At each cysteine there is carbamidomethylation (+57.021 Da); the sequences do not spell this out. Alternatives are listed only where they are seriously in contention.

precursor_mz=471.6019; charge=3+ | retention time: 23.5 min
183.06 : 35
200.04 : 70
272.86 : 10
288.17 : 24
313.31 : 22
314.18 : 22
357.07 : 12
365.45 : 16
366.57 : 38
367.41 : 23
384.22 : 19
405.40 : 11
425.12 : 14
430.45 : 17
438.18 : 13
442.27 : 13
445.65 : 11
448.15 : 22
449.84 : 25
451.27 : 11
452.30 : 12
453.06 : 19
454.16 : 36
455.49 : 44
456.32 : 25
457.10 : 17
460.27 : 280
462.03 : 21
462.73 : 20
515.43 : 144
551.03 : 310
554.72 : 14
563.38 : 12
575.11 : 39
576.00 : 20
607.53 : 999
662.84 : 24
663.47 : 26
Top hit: AQLAAVEKANEIR
Estimated probability: 99%
Chemical formula: C60H105N19O20
Matched intensity: 64%
Cleavages seen: 4 of 12
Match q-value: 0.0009
Residues the ladder does not order: A1-Q2, A5-E11, I12-R13
Peak annotations: b(2)-NH3 (183.06); b(2) (200.04); y(2) (288.17); b(3) (313.31); y(9)²⁺ (515.43); y(10)²⁺ (551.03); y(11)²⁺ (607.53)

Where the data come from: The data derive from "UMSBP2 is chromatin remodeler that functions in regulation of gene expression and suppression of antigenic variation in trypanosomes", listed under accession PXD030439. The origin of the sample is Trypanosoma brucei. Proteolysis: trypsin. Fragmentation by CID; spectra measured on LTQ Orbitrap. The fragment scans are low resolution (about ±0.5 m/z).